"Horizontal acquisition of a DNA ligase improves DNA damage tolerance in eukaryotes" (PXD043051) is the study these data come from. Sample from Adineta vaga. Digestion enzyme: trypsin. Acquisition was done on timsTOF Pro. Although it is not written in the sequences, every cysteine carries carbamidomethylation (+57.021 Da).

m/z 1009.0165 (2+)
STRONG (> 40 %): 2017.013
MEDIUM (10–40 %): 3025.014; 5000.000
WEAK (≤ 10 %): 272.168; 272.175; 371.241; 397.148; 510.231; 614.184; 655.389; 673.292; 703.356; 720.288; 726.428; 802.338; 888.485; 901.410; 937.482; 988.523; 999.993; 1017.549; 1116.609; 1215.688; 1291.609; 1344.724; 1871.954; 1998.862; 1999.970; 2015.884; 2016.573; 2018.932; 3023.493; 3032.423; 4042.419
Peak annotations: 272.175 = y2 | 371.241 = y3 | 655.389 = y6 | 726.428 = y7 | 1017.549 = y9 | 1116.609 = y10 | 1215.688 = y11 | 1344.724 = y12 | 397.148 = b4 | 510.231 = b5 | 673.292 = b6 | 802.338 = b7 | 901.410 = b8 | 1291.609 = b11 | 2017.013 = precursor
Proposed sequence: GSHDLYEVVQYAGNIVPR (confident)
Mods: none
Elemental formula: C90H137N25O28
Intensity explained: 60%
Bonds covered: 10 of 17
Observed mass: 2016.018 Da
Residues whose order the peaks leave open: G1-D4, Q10-Y11, G13-I15, P17-R18